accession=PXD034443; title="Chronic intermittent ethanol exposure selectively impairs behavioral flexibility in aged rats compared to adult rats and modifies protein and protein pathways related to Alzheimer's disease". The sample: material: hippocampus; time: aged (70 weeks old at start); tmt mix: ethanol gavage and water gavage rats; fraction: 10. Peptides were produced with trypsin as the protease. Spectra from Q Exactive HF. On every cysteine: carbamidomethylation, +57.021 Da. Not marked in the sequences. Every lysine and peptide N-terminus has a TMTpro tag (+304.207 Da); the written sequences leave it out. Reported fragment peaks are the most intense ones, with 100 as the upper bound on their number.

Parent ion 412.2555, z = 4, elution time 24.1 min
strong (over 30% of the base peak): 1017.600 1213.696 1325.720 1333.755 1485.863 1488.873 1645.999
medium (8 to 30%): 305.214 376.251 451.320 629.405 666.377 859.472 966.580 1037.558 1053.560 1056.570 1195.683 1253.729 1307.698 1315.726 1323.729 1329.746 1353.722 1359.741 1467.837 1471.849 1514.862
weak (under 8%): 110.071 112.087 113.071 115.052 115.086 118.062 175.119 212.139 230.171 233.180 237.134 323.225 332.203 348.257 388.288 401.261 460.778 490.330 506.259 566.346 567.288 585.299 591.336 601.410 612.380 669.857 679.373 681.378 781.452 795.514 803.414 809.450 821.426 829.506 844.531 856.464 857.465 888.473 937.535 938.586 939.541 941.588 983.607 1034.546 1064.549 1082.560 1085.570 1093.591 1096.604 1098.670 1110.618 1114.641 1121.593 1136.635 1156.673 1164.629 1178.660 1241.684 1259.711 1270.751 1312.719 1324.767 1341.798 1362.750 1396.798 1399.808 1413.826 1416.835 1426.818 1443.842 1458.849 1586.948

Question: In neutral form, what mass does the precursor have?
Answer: Result 1644.993 Da; calc: (m/z − 1.00728) × 4.

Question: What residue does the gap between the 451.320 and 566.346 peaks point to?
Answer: A gap of 115.026 fits aspartate (D), residue mass 115.027.

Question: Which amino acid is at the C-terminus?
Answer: K, lysine.

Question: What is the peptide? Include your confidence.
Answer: APRPTRPDK
Chance of being right: 99%

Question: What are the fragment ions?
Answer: 451.320 = y1, 566.346 = y2, 332.203 = y3²⁺, 460.778 = y5²⁺, 1017.600 = y6, 1270.751 = y8, 376.251 = b1, 629.405 = b3, 983.607 = b6, 1195.683 = b8, 1156.673 = y7-NH3, 1253.729 = y8-NH3, 612.380 = b3-NH3, 966.580 = b6-NH3, 1178.660 = b8-NH3, 348.257 = a1, 601.410 = a3, 1645.999 = precursor, 112.087 = imm(R-NH3), 305.214 = whole tag